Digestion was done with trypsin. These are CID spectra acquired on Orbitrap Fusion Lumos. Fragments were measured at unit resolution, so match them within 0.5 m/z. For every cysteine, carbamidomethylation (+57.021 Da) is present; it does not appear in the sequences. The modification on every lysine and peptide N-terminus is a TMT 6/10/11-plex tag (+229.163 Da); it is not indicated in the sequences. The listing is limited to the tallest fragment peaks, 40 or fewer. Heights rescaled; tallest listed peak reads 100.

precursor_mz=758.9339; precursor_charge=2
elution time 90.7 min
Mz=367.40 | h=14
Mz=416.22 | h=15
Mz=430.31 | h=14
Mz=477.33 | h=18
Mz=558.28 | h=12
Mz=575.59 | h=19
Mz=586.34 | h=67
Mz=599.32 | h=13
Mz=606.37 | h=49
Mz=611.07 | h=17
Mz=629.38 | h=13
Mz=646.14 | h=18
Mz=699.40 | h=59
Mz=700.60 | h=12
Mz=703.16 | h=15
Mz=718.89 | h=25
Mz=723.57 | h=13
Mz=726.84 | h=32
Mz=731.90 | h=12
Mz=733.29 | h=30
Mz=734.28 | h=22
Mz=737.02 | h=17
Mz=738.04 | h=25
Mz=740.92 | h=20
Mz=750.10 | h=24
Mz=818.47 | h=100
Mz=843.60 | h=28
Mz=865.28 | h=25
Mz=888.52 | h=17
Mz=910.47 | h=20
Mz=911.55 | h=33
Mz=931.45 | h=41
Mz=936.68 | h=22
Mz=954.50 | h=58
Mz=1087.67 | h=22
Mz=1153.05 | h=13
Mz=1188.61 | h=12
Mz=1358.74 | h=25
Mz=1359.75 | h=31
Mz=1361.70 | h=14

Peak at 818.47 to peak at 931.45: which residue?
Here the gap is 112.98, a match for leucine or isoleucine (L/I) with its residue mass of 113.08.

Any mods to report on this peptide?
No modifications to list.

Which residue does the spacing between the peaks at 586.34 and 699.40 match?
A gap of 113.06 fits leucine or isoleucine (L/I), residue mass 113.08.

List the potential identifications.
AEGVIPDETK
Est. probability: 99%
Competing matches: none close

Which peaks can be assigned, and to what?
b2 430.31 | y2 477.33 | a4 558.28 | b4 586.34 | y3 606.37 | b5 699.40 | b5 M+1 700.60 | precursor-18(2+) 750.10 | y5 818.47 | b7 911.55 | y6 931.45 | y8 1087.67

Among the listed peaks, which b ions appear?
b2, b4, b5 and b7.

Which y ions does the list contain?
y2, y3, y5, y6 and y8.

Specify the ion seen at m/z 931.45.
The signal at m/z 931.45 corresponds to y6, namely the last 6 residues (IPDETK), charge 1+.

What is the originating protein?
Serine and arginine-rich splicing factor 11 (Srsf11, E9Q6E5), residues 139 to 148.